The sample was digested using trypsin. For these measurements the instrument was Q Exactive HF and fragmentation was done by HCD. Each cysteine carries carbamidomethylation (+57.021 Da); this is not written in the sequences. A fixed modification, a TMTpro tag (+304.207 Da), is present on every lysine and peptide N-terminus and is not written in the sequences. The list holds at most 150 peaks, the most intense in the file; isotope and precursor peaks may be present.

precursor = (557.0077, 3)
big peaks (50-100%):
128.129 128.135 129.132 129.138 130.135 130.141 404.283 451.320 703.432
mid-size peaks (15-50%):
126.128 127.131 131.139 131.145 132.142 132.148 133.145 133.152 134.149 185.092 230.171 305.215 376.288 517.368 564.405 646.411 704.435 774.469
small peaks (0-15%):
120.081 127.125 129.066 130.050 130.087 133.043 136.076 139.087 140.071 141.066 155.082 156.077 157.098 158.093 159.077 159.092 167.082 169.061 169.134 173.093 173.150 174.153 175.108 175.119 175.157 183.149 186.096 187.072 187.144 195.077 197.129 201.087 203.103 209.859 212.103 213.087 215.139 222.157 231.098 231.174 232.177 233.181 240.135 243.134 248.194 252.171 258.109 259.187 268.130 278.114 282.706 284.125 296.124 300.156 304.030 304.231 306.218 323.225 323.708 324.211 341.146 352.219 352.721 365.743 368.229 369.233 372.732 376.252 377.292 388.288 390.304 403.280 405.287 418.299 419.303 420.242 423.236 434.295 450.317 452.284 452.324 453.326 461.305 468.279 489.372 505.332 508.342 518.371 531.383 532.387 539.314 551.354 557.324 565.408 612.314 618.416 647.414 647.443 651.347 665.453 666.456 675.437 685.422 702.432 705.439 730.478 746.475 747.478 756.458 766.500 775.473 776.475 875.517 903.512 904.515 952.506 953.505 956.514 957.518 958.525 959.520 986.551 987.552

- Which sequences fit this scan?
  VLEGAETTLK - 99%

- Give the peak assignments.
  126.128 reporter | 127.125 reporter | 127.131 reporter | 128.129 reporter | 128.135 reporter | 129.066 internal GA | 129.132 reporter | 129.138 reporter | 130.135 reporter | 130.141 reporter | 131.139 reporter | 131.145 reporter | 132.142 reporter | 132.148 reporter | 133.145 reporter | 133.152 reporter | 134.149 reporter | 159.077 internal EG-CO | 169.061 internal EG-H2O | 173.093 internal AE-CO | 175.108 internal TT-CO | 185.092 internal TT-H2O | 186.096 internal TT-H2O isotope | 187.072 internal EG | 187.144 internal TL-CO | 197.129 internal TL-H2O | 201.087 internal AE | 203.103 internal TT | 213.087 internal ET-H2O | 215.139 internal TL | 231.098 internal ET | 243.134 internal LE | 258.109 internal EGA | 282.706 y2++ | 300.156 internal LEG | 305.215 intact tag | 306.218 intact tag isotope | 376.288 a1 | 377.292 a1 isotope | 404.283 b1 | 405.287 b1 isotope | 434.295 y1-NH3 | 451.320 y1 | 452.324 y1 isotope | 453.326 y1 2nd isotope | 489.372 a2 | 517.368 b2 | 518.371 b2 isotope | 564.405 y2 | 565.408 y2 isotope | 618.416 a3 | 646.411 b3 | 647.414 b3 isotope | 647.443 y3-H2O | 665.453 y3 | 666.456 y3 isotope | 675.437 a4 | 685.422 b4-H2O | 703.432 b4 | 704.435 b4 isotope | 705.439 b4 2nd isotope | 746.475 a5 | 747.478 a5 isotope | 756.458 b5-H2O | 766.500 y4 | 774.469 b5 | 775.473 b5 isotope | 776.475 b5 2nd isotope | 875.517 a6 | 903.512 b6 | 904.515 b6 isotope | 986.551 b7-H2O | 987.552 b7-H2O isotope

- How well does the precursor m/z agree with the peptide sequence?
  Computed m/z 557.0058, giving +3.5 ppm error.

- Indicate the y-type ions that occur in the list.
  y1, y2, y3 and y4.

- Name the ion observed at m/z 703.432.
  m/z 703.432 is assigned as b4, that is, the first 4 residues (VLEG), charge 1+.